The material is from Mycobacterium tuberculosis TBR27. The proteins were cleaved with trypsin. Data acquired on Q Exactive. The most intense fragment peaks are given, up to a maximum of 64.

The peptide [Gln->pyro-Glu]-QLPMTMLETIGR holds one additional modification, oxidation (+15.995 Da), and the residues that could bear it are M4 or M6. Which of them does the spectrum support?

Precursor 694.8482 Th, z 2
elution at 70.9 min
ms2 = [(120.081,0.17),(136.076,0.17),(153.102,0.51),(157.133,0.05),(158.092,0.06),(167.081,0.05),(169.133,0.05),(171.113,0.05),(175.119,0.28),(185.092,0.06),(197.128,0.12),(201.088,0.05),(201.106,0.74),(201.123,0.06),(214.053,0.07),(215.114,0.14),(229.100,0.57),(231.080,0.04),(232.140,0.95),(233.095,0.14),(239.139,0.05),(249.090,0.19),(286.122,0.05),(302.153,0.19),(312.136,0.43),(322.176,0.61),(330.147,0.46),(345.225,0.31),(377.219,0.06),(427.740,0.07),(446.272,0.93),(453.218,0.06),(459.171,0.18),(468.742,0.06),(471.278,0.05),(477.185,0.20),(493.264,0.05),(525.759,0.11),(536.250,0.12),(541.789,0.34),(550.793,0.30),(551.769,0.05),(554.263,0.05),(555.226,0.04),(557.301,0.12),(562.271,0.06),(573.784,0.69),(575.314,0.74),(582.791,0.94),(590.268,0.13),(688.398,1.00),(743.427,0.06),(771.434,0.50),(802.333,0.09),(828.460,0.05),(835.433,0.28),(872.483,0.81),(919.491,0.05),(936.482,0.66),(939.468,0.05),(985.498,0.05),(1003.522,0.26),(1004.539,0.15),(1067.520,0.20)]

The peptide is [Gln->pyro-Glu]-QLPMTM[Oxidation]LETIGR; the site is M6. Looking at y8²⁺ at 468.742, y7 at 835.433 and y8 at 936.482, the match is with M6, not with M4.

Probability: 99%
Fragment annotation: y6 (688.398) | y2 (232.140) | y10²⁺ (582.791) | y4 (446.272) | y8-CH4SO (872.483) | y5 (575.314) | internal PM-CO (201.106) | y10-H2O²⁺ (573.784) | y8 (936.482) | b3 (322.176) | internal PM (229.100) | y7-CH4SO (771.434) | internal PMT (330.147) | internal PMT-H2O (312.136) | y3 (345.225) | y10-CH4SO²⁺ (550.793) | y7 (835.433) | y1 (175.119) | y9-CH4SO (1003.522) | internal PMTM[Oxidation] (477.185) | y9 (1067.520) | internal TM[Oxidation] (249.090) | y9-CH4SO iso1 (1004.539) | y2-NH3 (215.114) | internal MT (233.095) | internal PMTM[Oxidation]L (590.268) | a2 (197.128) | y5-H2O (557.301) | b5-H2O (536.250) | y8²⁺ (468.742) | y1-NH3 (158.092) | b4 (453.218) | internal IG (171.113) | b5 (554.263) | internal TM[Oxidation]-H2O (231.080)